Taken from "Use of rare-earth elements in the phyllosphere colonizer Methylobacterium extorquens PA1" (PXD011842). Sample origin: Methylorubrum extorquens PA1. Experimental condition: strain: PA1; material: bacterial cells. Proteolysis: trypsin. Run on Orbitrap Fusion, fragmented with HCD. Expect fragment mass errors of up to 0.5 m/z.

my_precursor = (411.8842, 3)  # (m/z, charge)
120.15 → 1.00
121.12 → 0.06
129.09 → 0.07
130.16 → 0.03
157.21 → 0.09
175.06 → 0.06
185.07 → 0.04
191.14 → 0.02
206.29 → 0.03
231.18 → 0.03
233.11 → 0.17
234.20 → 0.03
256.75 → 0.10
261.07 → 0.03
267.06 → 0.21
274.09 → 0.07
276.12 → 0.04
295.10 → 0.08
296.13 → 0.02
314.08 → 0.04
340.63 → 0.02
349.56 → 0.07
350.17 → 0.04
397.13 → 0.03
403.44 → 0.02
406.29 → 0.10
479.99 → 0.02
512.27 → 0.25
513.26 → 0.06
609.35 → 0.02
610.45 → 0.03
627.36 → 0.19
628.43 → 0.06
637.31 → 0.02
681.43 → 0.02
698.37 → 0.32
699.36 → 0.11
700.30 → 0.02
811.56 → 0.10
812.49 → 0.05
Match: GAFFLADTHVR [99%]
Modifications: none
Molecular formula: C57H84N16O15
Mass error: +0.5 ppm
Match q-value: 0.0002
Annotated peaks: F immonium at 120.15, b2 at 129.09, y1-H2O at 157.21, y1 at 175.06, y3++ at 206.29, y4++ at 256.75, y2 at 274.09, b3 at 276.12, y7++ at 406.29, y4 at 512.27, y4 M+1 at 513.26, y5 at 627.36, y5 M+1 at 628.43, y6 at 698.37, y6 M+1 at 699.36, y7 at 811.56, y7 M+1 at 812.49